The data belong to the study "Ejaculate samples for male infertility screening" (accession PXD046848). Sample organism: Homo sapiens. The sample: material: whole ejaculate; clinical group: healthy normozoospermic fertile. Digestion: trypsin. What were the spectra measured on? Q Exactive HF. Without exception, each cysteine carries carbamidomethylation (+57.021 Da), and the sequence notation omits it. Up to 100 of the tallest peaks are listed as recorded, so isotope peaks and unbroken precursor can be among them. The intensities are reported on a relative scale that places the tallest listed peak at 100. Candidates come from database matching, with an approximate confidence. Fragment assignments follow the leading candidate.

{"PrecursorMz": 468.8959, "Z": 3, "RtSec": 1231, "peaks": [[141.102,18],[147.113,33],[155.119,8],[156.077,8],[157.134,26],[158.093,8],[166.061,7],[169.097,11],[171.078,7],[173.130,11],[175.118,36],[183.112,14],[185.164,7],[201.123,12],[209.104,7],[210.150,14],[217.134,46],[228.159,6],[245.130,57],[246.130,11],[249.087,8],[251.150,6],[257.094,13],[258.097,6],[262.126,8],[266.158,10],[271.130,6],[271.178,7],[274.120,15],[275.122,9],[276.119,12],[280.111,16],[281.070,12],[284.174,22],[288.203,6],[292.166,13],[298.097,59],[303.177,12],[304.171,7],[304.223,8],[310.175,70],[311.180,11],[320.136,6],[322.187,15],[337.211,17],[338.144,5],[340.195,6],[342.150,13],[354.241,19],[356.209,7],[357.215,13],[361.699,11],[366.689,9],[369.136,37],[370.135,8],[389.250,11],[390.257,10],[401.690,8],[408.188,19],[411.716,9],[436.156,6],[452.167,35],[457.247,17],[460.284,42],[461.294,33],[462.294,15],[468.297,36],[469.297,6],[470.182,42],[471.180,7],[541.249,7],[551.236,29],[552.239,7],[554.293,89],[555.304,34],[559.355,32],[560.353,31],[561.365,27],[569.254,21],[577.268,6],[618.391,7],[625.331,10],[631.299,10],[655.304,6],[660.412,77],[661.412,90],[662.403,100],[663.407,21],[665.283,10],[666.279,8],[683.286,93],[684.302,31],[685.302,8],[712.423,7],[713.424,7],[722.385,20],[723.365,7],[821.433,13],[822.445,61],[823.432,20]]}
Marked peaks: y1 +K (147.113), y2 +Y (310.175), y3 +F (457.247), y4 +P (554.293), y5 +A (625.331), y6 +P (722.385), y6(2+) (361.699), b2 +CH (298.097), b3 +A (369.136), b5 +TV (569.254), b6 +N (683.286), b6(2+) (342.150), y2-H2O (292.166), b4-H2O (452.167), b5-H2O (551.236), b5-H2O(2+) (276.119), b6-H2O (665.283), int. PFY (408.188), y2 M+1 (311.180), b5-H2O M+1 (552.239)
Assignment: CHATVNPAPFYK
Confidence in the match: almost certain, 99%
Chemical formula: C64H93N17O17S
Matched intensity: 30%
Backbone bonds with an ion: 9 of 11
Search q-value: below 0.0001
Organism: Homo sapiens
Residues whose order the peaks leave open: C1-H2, T4-V5